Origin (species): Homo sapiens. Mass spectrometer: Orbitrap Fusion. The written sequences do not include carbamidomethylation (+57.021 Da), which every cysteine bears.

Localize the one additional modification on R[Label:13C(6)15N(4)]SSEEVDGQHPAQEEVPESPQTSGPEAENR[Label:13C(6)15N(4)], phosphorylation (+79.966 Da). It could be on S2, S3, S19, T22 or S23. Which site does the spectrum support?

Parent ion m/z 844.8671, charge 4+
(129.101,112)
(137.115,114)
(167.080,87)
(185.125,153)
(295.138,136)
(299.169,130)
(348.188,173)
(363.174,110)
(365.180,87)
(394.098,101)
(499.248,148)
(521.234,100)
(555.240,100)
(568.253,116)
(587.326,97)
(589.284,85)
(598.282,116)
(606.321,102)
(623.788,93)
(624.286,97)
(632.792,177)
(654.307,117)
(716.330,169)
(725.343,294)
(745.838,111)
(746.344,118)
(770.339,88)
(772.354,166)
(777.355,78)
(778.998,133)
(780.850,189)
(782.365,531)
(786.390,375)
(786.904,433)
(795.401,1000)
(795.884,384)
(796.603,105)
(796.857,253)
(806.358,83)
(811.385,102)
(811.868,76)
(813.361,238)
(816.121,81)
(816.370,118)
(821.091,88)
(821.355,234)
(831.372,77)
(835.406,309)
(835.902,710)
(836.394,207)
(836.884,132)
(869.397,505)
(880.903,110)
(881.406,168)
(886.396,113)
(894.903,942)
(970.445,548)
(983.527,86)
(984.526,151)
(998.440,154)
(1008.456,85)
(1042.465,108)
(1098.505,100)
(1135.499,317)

Modification site S19, peptide R[Label:13C(6)15N(4)]SSEEVDGQHPAQEEVPES[Phospho]PQTSGPEAENR[Label:13C(6)15N(4)]. The ions y11^2 at 598.282, y9 at 970.445 and y10 at 1098.505 fit S19 and not T22. Agreement with y11^2 at 598.282, y8 at 869.397 and y9 at 970.445 is found for S19 but not for S23. A fit to b7 at 813.361, b16^2 at 894.903 and b10 at 1135.499 is obtained with S19 and not with S3.

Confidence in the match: 0.99
Peak assignments: 185.125 y1, 299.169 y2, 363.174 y6^2, 394.098 PES[Phospho] internal, 499.248 y4, 555.240 PAQEE internal, 568.253 b10^2, 598.282 y11^2, 632.792 y12-98^2, 654.307 PAQEEV internal, 716.330 b13^2, 725.343 y6, 745.838 y14-98^2, 746.344 y14-98^2 iso1, 780.850 b14^2, 782.365 y7, 813.361 b7, 869.397 y8, 886.396 b16-17^2, 894.903 b16^2, 970.445 y9, 998.440 b9, 1042.465 b19-98^2, 1098.505 y10, 1135.499 b10